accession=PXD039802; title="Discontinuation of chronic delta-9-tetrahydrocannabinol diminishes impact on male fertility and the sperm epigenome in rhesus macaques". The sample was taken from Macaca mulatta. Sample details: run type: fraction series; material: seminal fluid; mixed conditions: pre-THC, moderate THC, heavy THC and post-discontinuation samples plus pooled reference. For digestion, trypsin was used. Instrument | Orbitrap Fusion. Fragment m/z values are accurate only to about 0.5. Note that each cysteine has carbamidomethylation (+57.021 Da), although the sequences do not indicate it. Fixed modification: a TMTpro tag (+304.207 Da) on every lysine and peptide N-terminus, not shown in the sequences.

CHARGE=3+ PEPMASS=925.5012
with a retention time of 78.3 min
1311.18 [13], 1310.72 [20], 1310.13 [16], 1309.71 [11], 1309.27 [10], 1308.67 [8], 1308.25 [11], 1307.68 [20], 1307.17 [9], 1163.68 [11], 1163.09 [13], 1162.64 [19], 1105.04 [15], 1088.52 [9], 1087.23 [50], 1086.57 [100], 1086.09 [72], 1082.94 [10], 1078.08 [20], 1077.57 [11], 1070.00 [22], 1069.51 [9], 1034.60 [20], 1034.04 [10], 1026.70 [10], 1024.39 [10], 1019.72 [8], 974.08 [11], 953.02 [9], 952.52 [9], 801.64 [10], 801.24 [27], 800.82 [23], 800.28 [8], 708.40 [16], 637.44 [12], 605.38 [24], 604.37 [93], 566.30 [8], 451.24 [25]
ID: ALDPSRPVTFVTNSNYAADK (high, 90%)
Modifications: only the fixed ones
Molecular formula: C111[13C]14H198N28[15N]4O38
Calculated monoisotopic mass: 2773.4896 Da
Mass error: -2.8 ppm
Bond coverage: 6 of 19
Source protein: Beta-glucuronidase (GUSB, H9YYQ3)
Taxon: Macaca mulatta
Neutral mass: 2773.482 Da
Fragment matches:
1311.18 [13] <none>, 1310.72 [20] <none>, 1310.13 [16] <none>, 1309.71 [11] <none>, 1309.27 [10] <none>, 1308.67 [8] <none>, 1308.25 [11] <none>, 1307.68 [20] <none>, 1307.17 [9] <none>, 1163.68 [11] <none>, 1163.09 [13] <none>, 1162.64 [19] <b19^2>, 1105.04 [15] <b18^2>, 1088.52 [9] <none>, 1087.23 [50] <none>, 1086.57 [100] <y17^2>, 1086.09 [72] <none>, 1082.94 [10] <none>, 1078.08 [20] <none>, 1077.57 [11] <none>, 1070.00 [22] <b17^2>, 1069.51 [9] <none>, 1034.60 [20] <none>, 1034.04 [10] <b16^2>, 1026.70 [10] <none>, 1024.39 [10] <none>, 1019.72 [8] <none>, 974.08 [11] <none>, 953.02 [9] <none>, 952.52 [9] <b15^2>, 801.64 [10] <none>, 801.24 [27] <none>, 800.82 [23] <none>, 800.28 [8] <none>, 708.40 [16] <y4>, 637.44 [12] <y3>, 605.38 [24] <b3 isotope>, 604.37 [93] <b3>, 566.30 [8] <y2>, 451.24 [25] <y1>